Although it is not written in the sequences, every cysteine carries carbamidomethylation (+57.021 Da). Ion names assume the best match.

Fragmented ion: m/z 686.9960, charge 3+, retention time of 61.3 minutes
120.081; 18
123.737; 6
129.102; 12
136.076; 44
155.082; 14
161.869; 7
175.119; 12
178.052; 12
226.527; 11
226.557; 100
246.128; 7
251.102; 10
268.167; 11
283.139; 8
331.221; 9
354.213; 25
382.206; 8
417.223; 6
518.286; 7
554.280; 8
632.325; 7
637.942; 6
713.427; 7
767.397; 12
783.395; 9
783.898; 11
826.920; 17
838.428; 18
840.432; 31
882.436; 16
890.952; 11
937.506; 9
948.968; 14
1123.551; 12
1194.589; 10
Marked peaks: 175.119 y1, 331.221 y2, 518.286 y8++, 783.395 y13++, 826.920 y14++, 890.952 y15++, 882.436 y15-NH3++, 251.102 a2, 120.081 imm(F), 136.076 imm(Y), 783.898 y13++ isotope
Top hit: YDQSSQSIDVTLFEDRR (confidence 90%)
Calculated monoisotopic mass: 2057.9654 Da; Error: +0.4 ppm
Probable second peptide in the scan: AGGPVPGLFAAGEVAGGVHGANR (3+), giving 283.139 b4, 417.223 y4, 554.280 y5, 767.397 y8, 838.428 y9, 937.506 y10

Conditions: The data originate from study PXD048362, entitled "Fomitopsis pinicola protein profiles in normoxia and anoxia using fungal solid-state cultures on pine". Taxon: Fomitopsis pinicola. The protease used was trypsin. The peptides were measured on Orbitrap Exploris 480.